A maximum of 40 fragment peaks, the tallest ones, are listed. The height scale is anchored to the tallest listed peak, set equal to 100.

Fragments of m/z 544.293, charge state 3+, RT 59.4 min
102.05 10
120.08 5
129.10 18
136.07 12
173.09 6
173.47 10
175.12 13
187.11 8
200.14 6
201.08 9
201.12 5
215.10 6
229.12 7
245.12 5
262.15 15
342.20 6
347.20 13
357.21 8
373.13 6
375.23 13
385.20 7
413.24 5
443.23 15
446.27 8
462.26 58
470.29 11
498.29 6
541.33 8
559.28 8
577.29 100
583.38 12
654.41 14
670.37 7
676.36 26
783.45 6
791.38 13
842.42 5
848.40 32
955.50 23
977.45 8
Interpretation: IKDLLAEGDVDSLSR - firm, 98%
PTMs: none | Explained intensity: 78% | Cleavages seen: 12 of 14 | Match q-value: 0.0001 | Precursor neutral mass: 1629.857 Da
Fragment matches: 577.29 is y5; 462.26 is y4; 848.40 is y8; 676.36 is y6; 955.50 is b9; 262.15 is y2; 654.41 is b6; 175.12 is y1; 791.38 is y7; 375.23 is y3; 583.38 is b5; 470.29 is b4; 102.05 is Imm-E; 201.08 is int. AE; 559.28 is y5-H2O; 357.21 is b3; 187.11 is int. DV-CO; 977.45 is y9; 229.12 is int. DL; 342.20 is int. DLL; 373.13 is int. AEGD; 173.09 is int. AE-CO; 215.10 is int. DV; 783.45 is b7; 201.12 is int. SL; 245.12 is y2-NH3; 413.24 is int. DLLA

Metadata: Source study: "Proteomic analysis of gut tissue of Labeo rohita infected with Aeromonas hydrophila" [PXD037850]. Biological source: Labeo rohita. Digested with trypsin. Tandem mass spectra were obtained on Orbitrap Fusion by means of HCD fragmentation.